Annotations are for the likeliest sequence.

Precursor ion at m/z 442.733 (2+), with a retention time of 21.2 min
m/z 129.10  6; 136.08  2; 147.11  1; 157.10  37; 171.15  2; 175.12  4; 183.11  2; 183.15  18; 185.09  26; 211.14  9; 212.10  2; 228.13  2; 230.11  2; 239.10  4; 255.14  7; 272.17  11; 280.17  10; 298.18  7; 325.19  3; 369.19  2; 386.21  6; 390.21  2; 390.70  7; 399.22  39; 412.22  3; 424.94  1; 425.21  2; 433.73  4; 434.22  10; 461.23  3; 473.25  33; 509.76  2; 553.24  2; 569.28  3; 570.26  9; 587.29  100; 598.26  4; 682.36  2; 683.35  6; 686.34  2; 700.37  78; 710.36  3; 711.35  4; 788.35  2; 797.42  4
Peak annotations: 175.12 [y1 +R], 272.17 [y2 +P], 386.21 [y3 +N], 473.25 [y4 +S], 587.29 [y5 +N], 700.37 [y6 +L], 797.42 [y7 +P], 399.22 [y7++], 185.09 [b2 +SP], 298.18 [b3 +L], 412.22 [b4 +N], 255.14 [y2-NH3], 369.19 [y3-NH3], 569.28 [y5-H2O], 570.26 [y5-NH3], 682.36 [y6-H2O], 683.35 [y6-NH3], 390.21 [y7-H2O++], 390.70 [y7-NH3++], 280.17 [b3-H2O], 157.10 [a2], 433.73 [p-H2O++], 434.22 [p-NH3++], 183.15 [int. PL-CO], 211.14 [int. PL], 212.10 [int. NP], 228.13 [int. LN], 325.19 [int. PLN]
Top hit: SPLNSNPR (prob. 99%)
Chemical formula: C36H61N13O13 | Bond coverage: 7 of 7 | From protein: H2.0-like homeobox protein (HLX, Q14774) | Residues: 238-245 | Residues whose order the peaks leave open: none

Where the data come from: The sample comes from Homo sapiens. Fragmented by HCD.